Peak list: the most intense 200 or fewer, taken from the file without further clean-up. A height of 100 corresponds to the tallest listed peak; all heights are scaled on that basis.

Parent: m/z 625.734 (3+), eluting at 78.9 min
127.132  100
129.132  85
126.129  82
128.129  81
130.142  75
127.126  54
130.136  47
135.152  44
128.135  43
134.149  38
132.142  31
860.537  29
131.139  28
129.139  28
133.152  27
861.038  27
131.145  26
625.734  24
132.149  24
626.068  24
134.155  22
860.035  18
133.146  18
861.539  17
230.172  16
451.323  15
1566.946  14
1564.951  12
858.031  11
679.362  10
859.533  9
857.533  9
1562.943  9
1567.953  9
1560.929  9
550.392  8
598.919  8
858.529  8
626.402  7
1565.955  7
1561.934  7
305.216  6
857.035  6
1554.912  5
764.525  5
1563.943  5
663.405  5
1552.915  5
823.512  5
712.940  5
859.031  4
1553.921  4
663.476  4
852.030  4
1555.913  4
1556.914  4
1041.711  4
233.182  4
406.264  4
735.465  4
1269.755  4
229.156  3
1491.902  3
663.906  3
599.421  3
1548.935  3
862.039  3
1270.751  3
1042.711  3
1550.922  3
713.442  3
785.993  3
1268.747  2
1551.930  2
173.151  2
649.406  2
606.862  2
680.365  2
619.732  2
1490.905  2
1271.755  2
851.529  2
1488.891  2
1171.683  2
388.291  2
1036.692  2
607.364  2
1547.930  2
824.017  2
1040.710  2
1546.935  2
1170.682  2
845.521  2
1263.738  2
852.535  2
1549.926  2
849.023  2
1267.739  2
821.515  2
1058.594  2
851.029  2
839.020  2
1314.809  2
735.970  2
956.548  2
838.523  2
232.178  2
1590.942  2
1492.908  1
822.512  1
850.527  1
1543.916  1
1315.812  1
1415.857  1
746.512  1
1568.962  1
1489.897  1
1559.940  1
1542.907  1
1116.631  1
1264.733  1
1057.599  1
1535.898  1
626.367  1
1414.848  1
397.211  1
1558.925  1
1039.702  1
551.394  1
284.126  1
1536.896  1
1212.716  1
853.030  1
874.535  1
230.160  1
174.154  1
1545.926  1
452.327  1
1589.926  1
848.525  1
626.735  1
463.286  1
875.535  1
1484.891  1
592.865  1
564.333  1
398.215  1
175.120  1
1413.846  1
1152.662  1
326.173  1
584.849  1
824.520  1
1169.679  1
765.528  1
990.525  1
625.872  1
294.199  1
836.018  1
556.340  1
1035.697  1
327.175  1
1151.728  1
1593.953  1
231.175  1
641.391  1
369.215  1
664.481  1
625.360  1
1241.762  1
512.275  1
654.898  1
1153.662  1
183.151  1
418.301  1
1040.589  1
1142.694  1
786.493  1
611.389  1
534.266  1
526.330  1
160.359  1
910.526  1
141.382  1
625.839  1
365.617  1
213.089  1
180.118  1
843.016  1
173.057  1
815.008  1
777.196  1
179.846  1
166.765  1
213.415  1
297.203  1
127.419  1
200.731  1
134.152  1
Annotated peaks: 451.323 is y1, 550.392 is y2, 663.476 is y3, 764.525 is y4, 598.919 is y5++, 735.465 is y8++, 406.264 is b1, 463.286 is b2, 564.333 is b3, 679.362 is b4, 556.340 is b5++, 1212.716 is b6, 606.862 is b6++, 663.405 is b7++, 712.940 is b8++, 746.512 is y4-H2O, 619.732 is precursor-H2O+++, 625.734 is precursor+++, 305.216 is cleaved tag, 126.129 is tag reporter, 127.126 is tag reporter, 127.132 is tag reporter, 128.129 is tag reporter, 128.135 is tag reporter, 129.132 is tag reporter, 129.139 is tag reporter, 130.136 is tag reporter, 130.142 is tag reporter, 131.139 is tag reporter, 131.145 is tag reporter, 132.142 is tag reporter, 132.149 is tag reporter, 133.146 is tag reporter, 133.152 is tag reporter, 134.149 is tag reporter, 134.152 is tag reporter, 134.155 is tag reporter, 135.152 is tag reporter, 452.327 is y1 M+1, 551.394 is y2 M+1, 599.421 is y5++ M+1, 607.364 is b6++ M+1, 626.068 is precursor+++ M+1, 626.402 is precursor+++ M+2, 626.735 is precursor+++ M+3, 663.906 is b7++ M+1, 664.481 is y3 M+1, 680.365 is b4 M+1, 713.442 is b8++ M+1, 735.970 is y8++ M+1, 765.528 is y4 M+1
Ranked matches:
1) [TMTpro]-TGTDK[TMTpro]TLVK[TMTpro] (firm, 99%)
Modified residues: a TMTpro tag on the N-terminus, a TMTpro tag on K5 and a TMTpro tag on K9; Formula: C65[13C]21H150N14[15N]6O24; From protein: Coactosin-like protein (Cotl1, Q9CQI6); Taxon: Mus musculus

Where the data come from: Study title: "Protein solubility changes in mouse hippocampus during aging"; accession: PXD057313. Sample species: Mus musculus. The study examines how protein solubility changes in the mouse hippocampus during aging, profiling soluble and insoluble protein fractions. Samples from different ages and fractions were labelled with 18-plex TMT, pooled, and fractionated by basic pH reverse phase chromatography, so each run holds all conditions. Recorded for this sample: run type: fraction series; material: hippocampus; fraction: 7. Proteins were cut into peptides with trypsin. Note that the data were acquired on Orbitrap Exploris 480 with HCD fragmentation.